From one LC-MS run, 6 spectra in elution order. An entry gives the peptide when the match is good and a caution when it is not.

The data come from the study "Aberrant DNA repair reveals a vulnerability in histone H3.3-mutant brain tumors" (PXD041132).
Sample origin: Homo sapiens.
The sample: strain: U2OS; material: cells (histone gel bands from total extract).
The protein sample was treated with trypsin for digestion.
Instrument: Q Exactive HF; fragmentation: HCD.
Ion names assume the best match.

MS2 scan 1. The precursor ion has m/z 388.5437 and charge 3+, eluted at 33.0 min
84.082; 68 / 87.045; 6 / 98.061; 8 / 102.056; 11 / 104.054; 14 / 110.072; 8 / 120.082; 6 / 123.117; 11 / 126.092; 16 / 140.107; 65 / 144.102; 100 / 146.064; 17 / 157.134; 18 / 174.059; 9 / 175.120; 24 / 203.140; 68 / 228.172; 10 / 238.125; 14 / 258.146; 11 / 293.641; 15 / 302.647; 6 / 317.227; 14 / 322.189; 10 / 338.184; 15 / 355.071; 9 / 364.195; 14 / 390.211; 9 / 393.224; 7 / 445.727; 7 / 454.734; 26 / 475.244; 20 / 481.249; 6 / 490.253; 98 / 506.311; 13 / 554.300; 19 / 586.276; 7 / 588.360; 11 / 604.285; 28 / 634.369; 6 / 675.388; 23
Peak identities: 102.056 Imm-E, 120.082 Imm-F, 157.134 a1, 175.120 y1, 228.172 a2, 390.211 y6++, 393.224 y3, 445.727 y7-H2O++, 454.734 y7++, 481.249 y8-H2O++, 490.253 y8++
ID: K[Propionyl]AERETFAR (85%)
Intensity explained: 26% | Protein match: Large ribosomal subunit protein mL52 (MRPL52, Q86TS9)

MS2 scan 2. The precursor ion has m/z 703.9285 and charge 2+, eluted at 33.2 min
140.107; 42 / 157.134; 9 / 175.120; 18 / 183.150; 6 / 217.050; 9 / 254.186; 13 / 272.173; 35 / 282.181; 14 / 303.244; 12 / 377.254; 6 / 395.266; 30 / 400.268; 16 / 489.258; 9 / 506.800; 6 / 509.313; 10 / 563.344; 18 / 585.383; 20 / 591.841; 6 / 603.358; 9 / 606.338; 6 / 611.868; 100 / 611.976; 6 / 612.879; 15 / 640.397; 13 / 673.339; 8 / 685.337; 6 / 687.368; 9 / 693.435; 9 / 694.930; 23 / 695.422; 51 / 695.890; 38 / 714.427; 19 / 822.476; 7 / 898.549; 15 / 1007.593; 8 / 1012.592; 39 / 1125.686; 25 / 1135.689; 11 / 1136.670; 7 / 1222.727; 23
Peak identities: 157.134 a1, 175.120 y1, 254.186 a2, 272.173 y2, 282.181 b2, 377.254 b3-H2O, 395.266 b3, 400.268 y3, 506.800 y8++, 509.313 b4, 563.344 y9++, 585.383 y5, 603.358 y10-NH3++, 611.868 y10++, 693.435 b5, 694.930 prec-H2O++, 695.422 prec-NH3++, 714.427 y6, 822.476 b6, 898.549 y7, 1007.593 b8, 1012.592 y8, 1125.686 y9, 1135.689 b9, 1222.727 y10
ID: K[Propionyl]PLNK[Propionyl]EGKKPR (80%); alternatively [Propionyl]-KPLNK[Propionyl]EGKKPR (5%)
Protein match: Small ribosomal subunit protein eS6 (RPS6, P62753)

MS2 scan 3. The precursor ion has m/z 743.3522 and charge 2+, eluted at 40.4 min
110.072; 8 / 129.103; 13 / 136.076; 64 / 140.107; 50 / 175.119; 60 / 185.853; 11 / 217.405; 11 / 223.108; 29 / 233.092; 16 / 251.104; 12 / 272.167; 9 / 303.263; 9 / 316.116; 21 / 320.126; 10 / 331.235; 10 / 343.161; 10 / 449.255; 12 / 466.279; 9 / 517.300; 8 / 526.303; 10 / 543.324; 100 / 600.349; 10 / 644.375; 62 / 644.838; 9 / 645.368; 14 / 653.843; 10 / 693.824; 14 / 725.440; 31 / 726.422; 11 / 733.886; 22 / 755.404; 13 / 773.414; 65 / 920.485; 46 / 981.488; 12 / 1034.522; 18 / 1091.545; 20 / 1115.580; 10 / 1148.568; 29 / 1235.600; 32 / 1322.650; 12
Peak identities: 136.076 Imm-Y, 175.119 y1, 223.108 a2, 233.092 b2-H2O, 251.104 b2, 320.126 b3-H2O, 526.303 y4-NH3, 543.324 y4, 644.375 y5, 755.404 y6-H2O, 773.414 y6, 920.485 y7, 1034.522 y8, 1091.545 y9, 1148.568 y10, 1235.600 y11
ID: YSSGGNFETPSK[Propionyl]R (90%)
Intensity explained: 64% | Protein match: Occludin (OCLN, Q16625)

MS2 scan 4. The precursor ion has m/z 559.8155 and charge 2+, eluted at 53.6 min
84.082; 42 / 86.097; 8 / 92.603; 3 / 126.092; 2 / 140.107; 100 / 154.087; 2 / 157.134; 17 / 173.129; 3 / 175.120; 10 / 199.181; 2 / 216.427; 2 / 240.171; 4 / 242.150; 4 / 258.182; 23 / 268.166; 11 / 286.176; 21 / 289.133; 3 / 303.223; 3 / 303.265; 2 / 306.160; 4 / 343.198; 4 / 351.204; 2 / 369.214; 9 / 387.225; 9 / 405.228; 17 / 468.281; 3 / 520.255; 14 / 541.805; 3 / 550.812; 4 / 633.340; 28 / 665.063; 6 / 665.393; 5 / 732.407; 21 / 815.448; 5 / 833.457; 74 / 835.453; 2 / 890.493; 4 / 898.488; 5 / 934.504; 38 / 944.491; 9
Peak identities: 86.097 Imm-L/I, 157.134 a1, 175.120 y1, 258.182 a2, 268.166 b2-H2O, 286.176 b2, 289.133 y2-NH3, 306.160 y2, 369.214 b3-H2O, 387.225 b3, 405.228 y3, 468.281 b4-H2O, 520.255 y4, 550.812 prec-H2O++, 633.340 y5, 732.407 y6, 815.448 y7-H2O, 833.457 y7, 934.504 y8
ID: K[Propionyl]TTVLDVMR (85%)
Intensity explained: 60%

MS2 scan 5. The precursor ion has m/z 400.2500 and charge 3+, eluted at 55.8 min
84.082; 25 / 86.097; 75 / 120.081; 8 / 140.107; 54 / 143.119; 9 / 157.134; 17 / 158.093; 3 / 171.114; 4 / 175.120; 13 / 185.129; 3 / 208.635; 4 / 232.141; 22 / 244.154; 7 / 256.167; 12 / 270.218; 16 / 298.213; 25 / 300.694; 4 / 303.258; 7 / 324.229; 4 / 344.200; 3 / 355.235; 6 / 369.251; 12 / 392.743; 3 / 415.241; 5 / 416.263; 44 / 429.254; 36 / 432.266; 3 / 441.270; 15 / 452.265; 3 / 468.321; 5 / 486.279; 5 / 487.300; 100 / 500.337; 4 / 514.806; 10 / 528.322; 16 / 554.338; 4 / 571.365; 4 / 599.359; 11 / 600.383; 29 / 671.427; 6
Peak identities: 86.097 Imm-L/I, 143.119 int(VA-CO), 157.134 a1, 158.093 y1-NH3, 171.114 int(VA), 175.120 y1, 185.129 int(AL), 208.635 y3++, 232.141 y2, 244.154 y4++, 256.167 int(AK[Propionyl]), 270.218 a2, 298.213 b2, 300.694 y5++, 344.200 int(LMV), 355.235 int(VALA), 369.251 int(LAK[Propionyl]), 415.241 int(LMVA), 416.263 y3, 429.254 b3, 487.300 y4, 528.322 b4, 571.365 a5, 599.359 b5, 600.383 y5, 671.427 y6
ID: K[Propionyl]LMVALAK[Propionyl]GR (85%); alternatively [Propionyl]-KLMVALAK[Propionyl]GR (5%)
Intensity explained: 76%

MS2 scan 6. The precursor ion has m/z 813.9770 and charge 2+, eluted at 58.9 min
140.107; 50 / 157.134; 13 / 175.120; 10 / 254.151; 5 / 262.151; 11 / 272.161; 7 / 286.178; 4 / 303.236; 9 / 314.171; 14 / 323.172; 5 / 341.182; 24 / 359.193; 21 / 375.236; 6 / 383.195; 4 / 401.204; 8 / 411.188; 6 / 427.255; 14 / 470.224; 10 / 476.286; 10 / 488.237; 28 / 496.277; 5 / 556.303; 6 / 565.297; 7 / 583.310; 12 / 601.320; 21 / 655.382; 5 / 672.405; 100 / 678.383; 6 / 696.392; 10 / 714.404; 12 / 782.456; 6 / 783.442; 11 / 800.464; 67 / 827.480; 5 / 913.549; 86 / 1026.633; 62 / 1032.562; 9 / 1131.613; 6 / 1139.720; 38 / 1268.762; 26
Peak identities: 175.120 y1, 254.151 int(SK[Propionyl]-H2O), 262.151 y2, 272.161 int(SK[Propionyl]), 286.178 int(K[Propionyl]E-CO), 314.171 int(K[Propionyl]E), 341.182 b3-H2O, 359.193 b3, 375.236 y3, 383.195 int(SK[Propionyl]E-H2O), 401.204 int(SK[Propionyl]E), 427.255 int(K[Propionyl]EL), 470.224 b4-H2O, 476.286 y4, 488.237 b4, 583.310 b5-H2O, 601.320 b5, 655.382 y6-NH3, 672.405 y6, 696.392 b6-H2O, 714.404 b6, 782.456 y7-H2O, 783.442 y7-NH3, 800.464 y7, 913.549 y8, 1026.633 y9, 1139.720 y10, 1268.762 y11
ID: SSK[Propionyl]ELLLQPVTISR (90%)
Intensity explained: 83% | Protein match: Actin-related protein 2/3 complex subunit 4 (ARPC4, P59998)